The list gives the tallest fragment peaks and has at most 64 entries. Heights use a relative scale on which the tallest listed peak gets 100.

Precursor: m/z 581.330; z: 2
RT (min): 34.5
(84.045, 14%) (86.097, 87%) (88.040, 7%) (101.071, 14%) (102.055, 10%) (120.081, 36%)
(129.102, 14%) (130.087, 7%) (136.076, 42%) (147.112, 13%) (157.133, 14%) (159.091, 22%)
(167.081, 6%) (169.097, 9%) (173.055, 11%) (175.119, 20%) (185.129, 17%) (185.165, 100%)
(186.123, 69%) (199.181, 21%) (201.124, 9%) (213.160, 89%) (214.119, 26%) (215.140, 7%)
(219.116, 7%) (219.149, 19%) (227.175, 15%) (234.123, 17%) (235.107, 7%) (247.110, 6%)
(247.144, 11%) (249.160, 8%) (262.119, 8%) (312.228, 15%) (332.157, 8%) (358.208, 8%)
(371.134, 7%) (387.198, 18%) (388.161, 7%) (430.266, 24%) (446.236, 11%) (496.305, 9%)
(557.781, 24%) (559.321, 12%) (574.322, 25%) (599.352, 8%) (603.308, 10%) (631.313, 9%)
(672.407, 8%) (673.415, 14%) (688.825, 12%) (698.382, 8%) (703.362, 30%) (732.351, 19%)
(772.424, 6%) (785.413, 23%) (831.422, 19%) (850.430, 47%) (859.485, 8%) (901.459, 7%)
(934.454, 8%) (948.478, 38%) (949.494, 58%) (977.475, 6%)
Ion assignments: y1 +K (147.112), y4 +PSV (430.266), y6 +GS (574.322), y7 +E (703.362), y8 +F (850.430), y9 +V (949.494), b2 +VI (213.160), b3 +V (312.228), y1-H2O (129.102), y1-NH3 (130.087), a2 (185.165), VF-CO internal (219.149), VF internal (247.144), imm. E-H2O (84.045), imm. L/I (86.097), imm. E (102.055), imm. F (120.081)
Sequence: VIVFEGSPSVK (confidence 0.99)
Modified residues: none; Formula: C54H88N12O16; Bond coverage: 6 of 10; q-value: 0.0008; Protein match: ATP-binding cassette sub-family E member 1 (PSYICH_LOCUS8465, A0A9P0CXC8); Neutral mass: 1160.645 Da

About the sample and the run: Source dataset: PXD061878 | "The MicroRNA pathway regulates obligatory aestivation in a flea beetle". Source organism: Psylliodes chrysocephalus. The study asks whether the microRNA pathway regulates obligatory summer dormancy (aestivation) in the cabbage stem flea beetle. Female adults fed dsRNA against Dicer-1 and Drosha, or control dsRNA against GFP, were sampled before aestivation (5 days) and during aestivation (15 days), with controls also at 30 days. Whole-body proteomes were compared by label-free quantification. Recorded for this sample: material: whole body, adult females (pool of 4). Peptides were produced with trypsin as the protease. The measurements used Q Exactive as the mass spectrometer and HCD for fragmentation.